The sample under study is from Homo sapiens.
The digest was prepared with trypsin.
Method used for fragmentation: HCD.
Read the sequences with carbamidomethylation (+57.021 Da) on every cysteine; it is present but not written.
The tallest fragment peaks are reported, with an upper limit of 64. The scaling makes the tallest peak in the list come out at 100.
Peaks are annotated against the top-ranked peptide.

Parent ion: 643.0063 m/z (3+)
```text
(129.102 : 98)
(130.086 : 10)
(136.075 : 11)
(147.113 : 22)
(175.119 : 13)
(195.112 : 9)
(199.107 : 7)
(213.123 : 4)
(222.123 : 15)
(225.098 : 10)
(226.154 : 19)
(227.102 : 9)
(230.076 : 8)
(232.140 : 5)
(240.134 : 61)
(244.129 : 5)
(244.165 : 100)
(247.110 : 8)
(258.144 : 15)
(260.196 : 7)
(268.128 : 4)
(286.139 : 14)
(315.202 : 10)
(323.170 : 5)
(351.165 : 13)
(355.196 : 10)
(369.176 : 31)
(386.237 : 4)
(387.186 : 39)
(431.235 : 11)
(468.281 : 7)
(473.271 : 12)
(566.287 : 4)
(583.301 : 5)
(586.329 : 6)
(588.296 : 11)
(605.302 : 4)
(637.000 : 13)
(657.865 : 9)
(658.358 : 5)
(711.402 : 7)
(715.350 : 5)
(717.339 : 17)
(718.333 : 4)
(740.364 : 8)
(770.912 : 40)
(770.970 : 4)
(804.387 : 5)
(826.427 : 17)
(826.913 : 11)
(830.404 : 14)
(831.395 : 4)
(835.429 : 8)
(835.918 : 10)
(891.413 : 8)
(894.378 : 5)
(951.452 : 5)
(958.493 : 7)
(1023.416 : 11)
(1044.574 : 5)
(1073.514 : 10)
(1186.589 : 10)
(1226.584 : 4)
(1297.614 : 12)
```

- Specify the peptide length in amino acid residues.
  Peptide length = 17 residues.

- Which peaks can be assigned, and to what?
  147.11 is y1 +K | 244.17 is y2 +P | 315.20 is y3 +A | 386.24 is y4 +A | 473.27 is y5 +S | 588.30 is y6 +N[Deamidated] | 717.34 is y7 +E | 657.87 is y12++ | 770.91 is y14++ +PE | 835.43 is y15++ +E | 258.14 is b2 +EK | 387.19 is b3 +E | 129.10 is y1-H2O | 130.09 is y1-NH3 | 226.15 is y2-H2O | 286.14 is y6-NH3++ | 826.43 is y15-H2O++ | 826.91 is y15-NH3++ | 240.13 is b2-H2O | 369.18 is b3-H2O | 637.00 is p-H2O+++ | 199.11 is int. EP-CO | 227.10 is int. EP | 244.13 is int. DK | 355.20 is int. KEP | 468.28 is int. PEKL | 711.40 is int. PEKLDK

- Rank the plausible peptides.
  EKEPEKLDKLEN[Deamidated]SAAPK
How sure: 99%

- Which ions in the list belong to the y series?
  y1, y2, y3, y4, y5, y6, y7, y12, y14 and y15.